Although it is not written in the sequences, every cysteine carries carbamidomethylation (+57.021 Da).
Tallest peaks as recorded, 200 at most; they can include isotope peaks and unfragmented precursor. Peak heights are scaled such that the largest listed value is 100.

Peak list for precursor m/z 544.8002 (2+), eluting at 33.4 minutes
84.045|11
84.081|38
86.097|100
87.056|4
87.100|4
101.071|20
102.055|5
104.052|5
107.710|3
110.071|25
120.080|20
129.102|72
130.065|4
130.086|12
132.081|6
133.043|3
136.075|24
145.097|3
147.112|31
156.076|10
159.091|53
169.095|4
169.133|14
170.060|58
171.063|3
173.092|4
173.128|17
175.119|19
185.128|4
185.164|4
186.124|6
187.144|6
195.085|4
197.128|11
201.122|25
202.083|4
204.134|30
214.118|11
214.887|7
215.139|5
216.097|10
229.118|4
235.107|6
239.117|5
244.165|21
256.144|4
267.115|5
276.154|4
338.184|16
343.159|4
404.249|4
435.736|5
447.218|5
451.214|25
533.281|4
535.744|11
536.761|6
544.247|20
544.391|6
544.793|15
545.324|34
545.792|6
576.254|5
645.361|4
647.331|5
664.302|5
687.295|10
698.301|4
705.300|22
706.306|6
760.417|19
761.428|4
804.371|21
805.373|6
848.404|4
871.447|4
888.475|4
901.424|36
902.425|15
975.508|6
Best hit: ISQLNESLGK
Est. probability: 99%
Molecular formula: C46H81N13O17
Error: -1.4 ppm
Matched intensity: 39%
Cleavages seen: 7 of 9
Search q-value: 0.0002
Protein: Uncharacterized protein (100120169, A0A7M7H0R5)
Protein positions: 55-64
Organism: Nasonia vitripennis
Measured neutral mass: 1087.586 Da
What each peak is:
86.097,imm. L/I
129.102,y1-H2O
84.081,imm. K-NH3
147.112,y1
204.134,y2
201.122,b2
101.071,imm. Q
760.417,y7
173.128,a2
130.086,y1-NH3
84.045,imm. E-H2O
975.508,y9
186.124,y2-H2O
102.055,imm. E
647.331,y6
435.736,y8-H2O^2+
87.100,imm. L/I 13C
871.447,y8-NH3
888.475,y8
404.249,y4
87.056,imm. N
Probable co-eluting peptide: WPVEEQDGK [z=2] - y4 447.218, y6 705.300, y7 804.371, y8 901.424

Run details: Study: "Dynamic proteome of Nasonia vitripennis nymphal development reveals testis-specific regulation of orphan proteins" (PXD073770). Sample: Nasonia vitripennis. The enzyme used for digestion was trypsin. MS/MS acquired on Q Exactive HF.